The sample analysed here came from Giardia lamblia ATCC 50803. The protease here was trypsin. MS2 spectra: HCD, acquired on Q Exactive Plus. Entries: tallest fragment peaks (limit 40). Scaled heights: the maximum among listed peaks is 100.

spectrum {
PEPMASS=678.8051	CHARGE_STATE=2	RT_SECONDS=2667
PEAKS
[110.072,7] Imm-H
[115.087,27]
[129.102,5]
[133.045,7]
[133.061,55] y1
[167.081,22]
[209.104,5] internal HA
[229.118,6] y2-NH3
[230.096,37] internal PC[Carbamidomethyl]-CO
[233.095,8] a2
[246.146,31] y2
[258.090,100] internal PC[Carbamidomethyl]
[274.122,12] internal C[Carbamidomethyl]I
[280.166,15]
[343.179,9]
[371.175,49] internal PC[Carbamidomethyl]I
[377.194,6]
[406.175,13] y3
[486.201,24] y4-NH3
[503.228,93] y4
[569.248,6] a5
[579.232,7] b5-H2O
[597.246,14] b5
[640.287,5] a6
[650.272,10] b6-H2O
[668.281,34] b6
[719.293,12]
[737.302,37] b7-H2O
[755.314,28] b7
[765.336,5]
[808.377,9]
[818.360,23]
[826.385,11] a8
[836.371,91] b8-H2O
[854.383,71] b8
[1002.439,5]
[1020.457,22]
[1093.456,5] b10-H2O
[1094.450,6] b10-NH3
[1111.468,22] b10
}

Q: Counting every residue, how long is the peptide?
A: The peptide is 12 residues long.

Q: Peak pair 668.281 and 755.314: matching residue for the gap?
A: The gap comes to 87.033. The residue that fits is serine (S), residue mass 87.032.

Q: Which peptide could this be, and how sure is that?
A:
1) EMAQHASVPC[Carbamidomethyl]IN - 0.99

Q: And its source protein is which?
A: ornithine carbamoyltransferase (GL50803_0010311, E2RTT6, Giardia intestinalis), residues 115 to 126.

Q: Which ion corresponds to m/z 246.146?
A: Assignment for m/z 246.146: y2, i.e. the last 2 residues (IN), charge 1+.

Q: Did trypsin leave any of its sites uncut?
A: Missed sites: 0.